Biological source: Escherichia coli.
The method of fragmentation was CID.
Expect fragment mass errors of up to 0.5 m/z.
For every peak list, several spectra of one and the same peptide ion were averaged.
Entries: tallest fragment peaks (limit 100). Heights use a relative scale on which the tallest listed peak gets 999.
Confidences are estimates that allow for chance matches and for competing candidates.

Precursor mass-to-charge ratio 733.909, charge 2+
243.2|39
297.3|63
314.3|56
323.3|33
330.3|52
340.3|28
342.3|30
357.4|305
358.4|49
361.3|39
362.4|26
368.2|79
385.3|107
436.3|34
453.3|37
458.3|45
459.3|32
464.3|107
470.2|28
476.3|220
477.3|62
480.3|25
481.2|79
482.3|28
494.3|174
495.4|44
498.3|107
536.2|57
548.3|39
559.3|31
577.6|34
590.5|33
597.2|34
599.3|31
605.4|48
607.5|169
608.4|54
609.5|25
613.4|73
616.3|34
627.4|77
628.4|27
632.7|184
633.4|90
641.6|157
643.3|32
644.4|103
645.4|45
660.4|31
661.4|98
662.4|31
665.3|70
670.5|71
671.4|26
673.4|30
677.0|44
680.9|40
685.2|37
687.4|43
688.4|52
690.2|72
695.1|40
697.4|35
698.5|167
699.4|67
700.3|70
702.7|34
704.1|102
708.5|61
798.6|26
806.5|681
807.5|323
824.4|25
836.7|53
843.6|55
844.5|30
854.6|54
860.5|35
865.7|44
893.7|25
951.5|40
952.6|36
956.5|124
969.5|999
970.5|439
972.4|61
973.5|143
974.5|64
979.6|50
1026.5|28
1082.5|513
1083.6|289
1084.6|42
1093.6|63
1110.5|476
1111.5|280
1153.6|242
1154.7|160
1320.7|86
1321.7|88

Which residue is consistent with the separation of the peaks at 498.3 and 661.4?
Taking the difference yields 163.1, in agreement with tyrosine (Y), residue mass 163.1.

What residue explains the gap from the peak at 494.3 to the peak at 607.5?
Observed difference: 113.2. Matching residue: leucine or isoleucine (L/I). Residue mass: 113.1.

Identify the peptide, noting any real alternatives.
{"ANQALYAQLHPIK": 0.99}

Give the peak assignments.
243.2 [y_2-NH3]; 340.3 [y_3-NH3]; 357.4 [y_3]; 358.4 [y_3 isotope]; 385.3 [b_4]; 470.2 [a_5]; 476.3 [y_4-H2O]; 480.3 [b_5-H2O]; 481.2 [b_5-NH3]; 482.3 [b_5-NH3 isotope]; 494.3 [y_4]; 495.4 [y_4 isotope]; 498.3 [b_5]; 607.5 [y_5]; 608.4 [y_5 isotope]; 641.6 [y_11++]; 643.3 [b_6-H2O]; 644.4 [b_6-NH3]; 645.4 [b_6-NH3 isotope]; 661.4 [b_6]; 662.4 [b_6 isotope]; 698.5 [y_12++]; 806.5 [y_7]; 807.5 [y_7 isotope]; 860.5 [b_8]; 956.5 [b_9-NH3]; 969.5 [y_8]; 970.5 [y_8 isotope]; 973.5 [b_9]; 974.5 [b_9 isotope]; 1082.5 [y_9]; 1083.6 [y_9 isotope]; 1093.6 [b_10-NH3]; 1110.5 [b_10]; 1111.5 [b_10 isotope]; 1153.6 [y_10]; 1154.7 [y_10 isotope]; 1320.7 [b_12]; 1321.7 [b_12 isotope]